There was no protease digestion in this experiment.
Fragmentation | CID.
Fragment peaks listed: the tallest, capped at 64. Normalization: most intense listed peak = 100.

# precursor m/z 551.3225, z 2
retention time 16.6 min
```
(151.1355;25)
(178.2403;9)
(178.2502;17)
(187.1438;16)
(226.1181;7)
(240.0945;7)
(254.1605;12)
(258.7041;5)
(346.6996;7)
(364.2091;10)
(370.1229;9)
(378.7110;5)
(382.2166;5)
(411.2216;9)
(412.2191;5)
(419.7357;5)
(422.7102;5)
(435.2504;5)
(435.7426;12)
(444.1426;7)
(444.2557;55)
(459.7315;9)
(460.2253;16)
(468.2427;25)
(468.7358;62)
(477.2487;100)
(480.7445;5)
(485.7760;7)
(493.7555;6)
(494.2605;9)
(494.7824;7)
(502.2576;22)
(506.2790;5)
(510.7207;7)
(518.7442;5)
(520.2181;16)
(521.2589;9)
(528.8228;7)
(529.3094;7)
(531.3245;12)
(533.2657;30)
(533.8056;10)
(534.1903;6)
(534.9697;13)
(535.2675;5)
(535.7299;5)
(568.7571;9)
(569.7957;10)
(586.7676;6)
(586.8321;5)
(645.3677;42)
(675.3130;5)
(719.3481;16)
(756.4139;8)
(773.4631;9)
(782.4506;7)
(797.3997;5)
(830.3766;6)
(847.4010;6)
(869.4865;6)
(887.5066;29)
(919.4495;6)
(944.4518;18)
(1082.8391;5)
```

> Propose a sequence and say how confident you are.
TINKNARATL (very strong, 99%)

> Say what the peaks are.
531.3245  y5
645.3677  y6
773.4631  y7
887.5066  y8
444.2557  y8++
869.4865  b8
435.2504  b8++
485.7760  b9++
435.7426  y8-NH3++
187.1438  a2

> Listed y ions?
y5, y6, y7 and y8.

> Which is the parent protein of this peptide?
Large ribosomal subunit protein eL28 (RPL28, P46779), residues 81 to 90.